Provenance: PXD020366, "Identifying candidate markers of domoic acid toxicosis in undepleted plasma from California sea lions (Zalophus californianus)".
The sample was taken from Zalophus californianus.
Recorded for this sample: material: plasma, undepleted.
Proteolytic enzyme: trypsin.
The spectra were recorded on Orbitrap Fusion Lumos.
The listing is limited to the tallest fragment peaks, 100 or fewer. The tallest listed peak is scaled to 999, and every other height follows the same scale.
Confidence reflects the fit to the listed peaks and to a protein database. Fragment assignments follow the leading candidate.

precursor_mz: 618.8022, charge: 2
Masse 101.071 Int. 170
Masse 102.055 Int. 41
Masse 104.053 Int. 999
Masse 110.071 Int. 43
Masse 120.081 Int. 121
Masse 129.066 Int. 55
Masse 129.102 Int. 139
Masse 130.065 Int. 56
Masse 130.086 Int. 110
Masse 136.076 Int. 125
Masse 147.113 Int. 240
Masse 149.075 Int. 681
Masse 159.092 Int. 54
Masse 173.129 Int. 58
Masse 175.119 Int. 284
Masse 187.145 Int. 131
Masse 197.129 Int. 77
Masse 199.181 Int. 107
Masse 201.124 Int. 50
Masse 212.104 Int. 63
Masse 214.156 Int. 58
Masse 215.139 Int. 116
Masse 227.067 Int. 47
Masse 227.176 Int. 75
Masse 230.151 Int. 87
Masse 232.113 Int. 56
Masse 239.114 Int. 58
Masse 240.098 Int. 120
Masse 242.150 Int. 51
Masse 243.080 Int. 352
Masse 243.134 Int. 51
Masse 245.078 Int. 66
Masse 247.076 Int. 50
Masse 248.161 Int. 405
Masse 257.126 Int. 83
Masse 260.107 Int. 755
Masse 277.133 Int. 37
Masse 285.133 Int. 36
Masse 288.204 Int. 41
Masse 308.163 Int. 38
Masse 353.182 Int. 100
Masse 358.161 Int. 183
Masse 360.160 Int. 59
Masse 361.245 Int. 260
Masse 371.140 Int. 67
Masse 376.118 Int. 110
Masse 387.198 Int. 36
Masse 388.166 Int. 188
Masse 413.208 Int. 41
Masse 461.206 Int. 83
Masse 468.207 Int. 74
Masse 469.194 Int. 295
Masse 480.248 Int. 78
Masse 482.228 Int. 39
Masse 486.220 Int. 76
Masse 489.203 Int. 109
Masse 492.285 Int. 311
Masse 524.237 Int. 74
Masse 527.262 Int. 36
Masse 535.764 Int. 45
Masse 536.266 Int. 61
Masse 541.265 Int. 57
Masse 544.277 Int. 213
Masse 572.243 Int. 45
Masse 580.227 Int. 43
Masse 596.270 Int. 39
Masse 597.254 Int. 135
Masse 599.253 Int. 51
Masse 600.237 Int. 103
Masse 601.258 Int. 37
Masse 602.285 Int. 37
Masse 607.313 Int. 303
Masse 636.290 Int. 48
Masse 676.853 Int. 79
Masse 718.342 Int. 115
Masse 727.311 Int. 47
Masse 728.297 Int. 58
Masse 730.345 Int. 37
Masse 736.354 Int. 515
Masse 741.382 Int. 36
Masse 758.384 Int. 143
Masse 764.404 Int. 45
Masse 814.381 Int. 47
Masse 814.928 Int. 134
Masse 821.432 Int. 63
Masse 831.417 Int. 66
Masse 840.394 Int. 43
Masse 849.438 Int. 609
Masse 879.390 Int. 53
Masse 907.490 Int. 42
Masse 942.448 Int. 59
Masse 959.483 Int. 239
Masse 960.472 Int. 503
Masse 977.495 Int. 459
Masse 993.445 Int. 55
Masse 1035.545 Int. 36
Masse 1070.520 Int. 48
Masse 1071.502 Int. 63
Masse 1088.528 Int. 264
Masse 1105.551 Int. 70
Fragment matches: Imm-Q (101.071), Imm-E (102.055), Imm-M (104.053), y1-H2O (129.102), y1-NH3 (130.086), y1 (147.113), LT-CO internal (187.145), LT-H2O internal (197.129), QL-CO internal (214.156), LT internal (215.139), ED-H2O internal (227.067), y2-H2O (230.151), a2 (232.113), QL internal (242.150), b2-NH3 (243.080), LE internal (243.134), ED internal (245.078), DM internal (247.076), y2 (248.161), QQ internal (257.126), b2 (260.107), LED internal (358.161), DML internal (360.160), y3 (361.245), b3-NH3 (371.140), EDM internal (376.118), b3 (388.166), DMLT internal (461.206), y8-H2O(2+) (480.248), QLED internal (486.220), LEDM internal (489.203), y4 (492.285), y9-H2O(2+) (544.277), y5 (607.313), y6-H2O (718.342), b6-H2O (727.311), b6-NH3 (728.297), y6 (736.354), y7 (849.438), y8-H2O (959.483), y8-NH3 (960.472), y8 (977.495), y9-NH3 (1088.528), y9 (1105.551)
Plausible peptides:
* MQQLEDMLTK: 99%
Modifications: none
Precursor mass error: +0.7 ppm
Share of listed intensity explained: 66%
Backbone bonds with an ion: 9 of 9
Source protein: Alpha-1-antitrypsin (LOC113909083, A0A6P9FKJ0)
Protein positions: 287-296
Organism: Zalophus californianus
Observed mass: 1235.590 Da
Order not shown by the fragments: none